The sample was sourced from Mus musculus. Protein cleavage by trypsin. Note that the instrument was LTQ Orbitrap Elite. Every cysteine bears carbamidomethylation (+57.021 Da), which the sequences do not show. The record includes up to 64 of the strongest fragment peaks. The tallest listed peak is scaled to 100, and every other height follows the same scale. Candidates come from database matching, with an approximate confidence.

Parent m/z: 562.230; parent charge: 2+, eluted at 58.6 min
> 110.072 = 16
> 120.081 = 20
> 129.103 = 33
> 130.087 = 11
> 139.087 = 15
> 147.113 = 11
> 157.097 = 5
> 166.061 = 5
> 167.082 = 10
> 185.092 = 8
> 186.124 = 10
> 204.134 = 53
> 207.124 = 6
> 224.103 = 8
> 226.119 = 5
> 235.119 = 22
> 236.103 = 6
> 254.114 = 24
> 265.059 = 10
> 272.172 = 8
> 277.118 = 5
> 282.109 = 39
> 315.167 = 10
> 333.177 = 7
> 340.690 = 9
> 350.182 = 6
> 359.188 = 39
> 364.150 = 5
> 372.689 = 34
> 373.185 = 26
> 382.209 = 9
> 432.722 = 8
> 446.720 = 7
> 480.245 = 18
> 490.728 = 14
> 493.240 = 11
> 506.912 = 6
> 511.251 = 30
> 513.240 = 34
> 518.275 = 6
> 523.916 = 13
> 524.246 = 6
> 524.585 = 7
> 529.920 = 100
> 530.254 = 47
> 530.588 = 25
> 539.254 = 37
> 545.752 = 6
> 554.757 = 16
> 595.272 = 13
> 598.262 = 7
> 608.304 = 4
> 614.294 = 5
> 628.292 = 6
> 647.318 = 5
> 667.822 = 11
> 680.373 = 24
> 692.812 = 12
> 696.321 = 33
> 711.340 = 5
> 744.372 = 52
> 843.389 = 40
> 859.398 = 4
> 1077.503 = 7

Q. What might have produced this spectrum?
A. S[+79.9663]PDPEM[+15.9949]VPR (0.99)

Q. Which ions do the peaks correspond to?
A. 167.082 is b2-H3PO4+; 265.059 is b2+; 272.172 is y2+; 282.109 is b3-H3PO4+; 340.690 is y6-CH4SO++; 372.689 is y6++; 513.240 is precursor-H3PO4++; 518.275 is y4+; 647.318 is y5+; 680.373 is y6-CH4SO+; 744.372 is y6+; 859.398 is y7+